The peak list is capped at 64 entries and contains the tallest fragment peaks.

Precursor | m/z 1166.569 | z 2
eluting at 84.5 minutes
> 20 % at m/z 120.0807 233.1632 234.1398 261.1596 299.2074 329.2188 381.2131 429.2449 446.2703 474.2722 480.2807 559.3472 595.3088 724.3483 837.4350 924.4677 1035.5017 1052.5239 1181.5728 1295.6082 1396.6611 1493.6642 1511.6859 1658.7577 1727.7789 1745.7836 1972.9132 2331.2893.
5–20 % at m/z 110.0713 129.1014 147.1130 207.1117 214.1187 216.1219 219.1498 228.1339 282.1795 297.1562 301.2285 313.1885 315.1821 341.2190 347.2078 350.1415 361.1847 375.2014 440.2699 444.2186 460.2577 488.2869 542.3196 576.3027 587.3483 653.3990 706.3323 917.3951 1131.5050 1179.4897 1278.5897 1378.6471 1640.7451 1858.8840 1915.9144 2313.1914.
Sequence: LFVGGLSFDTNEQSLEDVFSK (confidence 0.99)
Chemical formula: C105H158N24O36 | Theoretical neutral mass: 2331.1271 Da | Intensity explained: 72% | Backbone bonds with an ion: 17 of 20 | Observed mass: 2331.123 Da | Order not shown by the fragments: L1-F2, F19-S20
Peak labels: 120.0807 immonium F, 129.1014 y1-H2O+, 147.1130 y1+, 214.1187 VGG internal, 228.1339 GGL internal, 233.1632 a2+, 261.1596 b2+, 361.1847 FVGG internal, 381.2131 y3+, 474.2722 b5+, 480.2807 y4+, 587.3483 b6+, 595.3088 y5+, 706.3323 y6-H2O+, 724.3483 y6+, 837.4350 y7+, 924.4677 y8+, 1035.5017 y9-NH3+, 1052.5239 y9+, 1181.5728 y10+, 1278.5897 y11-NH3+, 1295.6082 y11+, 1378.6471 y12-H2O+, 1396.6611 y12+, 1493.6642 y13-H2O+, 1511.6859 y13+, 1640.7451 y14-H2O+, 1658.7577 y14+, 1727.7789 y15-H2O+, 1745.7836 y15+, 1858.8840 y16+, 1972.9132 y18+

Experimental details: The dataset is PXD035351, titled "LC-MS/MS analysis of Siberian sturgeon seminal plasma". The sample material stems from Acipenser baerii. Sample conditions: material: seminal plasma; treatment: LH-RH injection. The peptides come from proteins digested with trypsin. MS instrument: Orbitrap Exploris 480.